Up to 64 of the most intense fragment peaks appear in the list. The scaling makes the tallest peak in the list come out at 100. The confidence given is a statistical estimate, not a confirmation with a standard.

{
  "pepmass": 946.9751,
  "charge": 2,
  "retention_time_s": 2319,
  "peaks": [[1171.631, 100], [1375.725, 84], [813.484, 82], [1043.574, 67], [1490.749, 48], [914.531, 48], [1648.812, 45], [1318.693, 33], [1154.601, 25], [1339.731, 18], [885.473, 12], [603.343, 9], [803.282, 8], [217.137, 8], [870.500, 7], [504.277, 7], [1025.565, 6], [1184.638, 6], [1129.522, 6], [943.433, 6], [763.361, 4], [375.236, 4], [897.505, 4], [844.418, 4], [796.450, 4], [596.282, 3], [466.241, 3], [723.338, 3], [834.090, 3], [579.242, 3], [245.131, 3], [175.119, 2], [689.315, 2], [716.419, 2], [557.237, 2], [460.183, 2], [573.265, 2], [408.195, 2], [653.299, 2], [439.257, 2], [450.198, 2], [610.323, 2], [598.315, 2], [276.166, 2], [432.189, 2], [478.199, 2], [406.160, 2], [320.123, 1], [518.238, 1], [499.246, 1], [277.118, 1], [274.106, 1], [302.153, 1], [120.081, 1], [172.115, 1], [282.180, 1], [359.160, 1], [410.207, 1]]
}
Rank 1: MIGTDGFQETPIVEVTR 99%
Modified residues: none
Error: +0.4 ppm
Order taken from the database: M1-I2
Ions assigned: F immonium (120.081); y1 (175.119); a2 (217.137); b2 (245.131); int. GTD (274.106); y2 (276.166); b3 (302.153); int. DGF (320.123); y3 (375.236); int. PIVE (439.257); y4 (504.277); b6-H2O (557.237); y5 (603.343); y6 (716.419); y7-NH3 (796.450); y7 (813.484); y8-NH3 (897.505); y8 (914.531); y9-H2O (1025.565); y9 (1043.574); y10-NH3 (1154.601); y10 (1171.631); y11 (1318.693); y12 (1375.725); y13 (1490.749); y15 (1648.812)

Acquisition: The sample was taken from Polytomella sp. SAG 198.80. Conditions of this sample: strain: SAG 198.80; material: cells; medium: HBP medium with butyrate (1 gC/L); time: exponential growth phase. The enzyme used for digestion was trypsin. Measured on Q Exactive HF.